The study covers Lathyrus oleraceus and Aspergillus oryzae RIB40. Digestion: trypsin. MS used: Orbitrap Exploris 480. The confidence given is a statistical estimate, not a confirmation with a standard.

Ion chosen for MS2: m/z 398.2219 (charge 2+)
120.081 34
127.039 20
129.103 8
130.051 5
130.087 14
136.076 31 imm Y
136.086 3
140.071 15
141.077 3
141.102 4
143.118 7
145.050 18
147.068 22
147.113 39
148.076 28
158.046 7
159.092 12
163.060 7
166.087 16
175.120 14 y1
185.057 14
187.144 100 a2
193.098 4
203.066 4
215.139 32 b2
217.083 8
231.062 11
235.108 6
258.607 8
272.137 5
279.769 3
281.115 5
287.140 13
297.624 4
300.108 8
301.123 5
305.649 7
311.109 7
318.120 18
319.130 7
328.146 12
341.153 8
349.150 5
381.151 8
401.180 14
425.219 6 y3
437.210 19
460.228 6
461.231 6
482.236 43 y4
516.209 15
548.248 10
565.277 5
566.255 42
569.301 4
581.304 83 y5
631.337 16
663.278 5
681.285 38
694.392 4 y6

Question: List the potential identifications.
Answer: TLVGYSR (strong, 95%)

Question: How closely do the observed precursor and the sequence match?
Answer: A theoretical m/z of 398.2216 puts the error at +0.7 ppm.

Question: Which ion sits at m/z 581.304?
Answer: m/z 581.304: y5, the last 5 residues (VGYSR), charge 1+.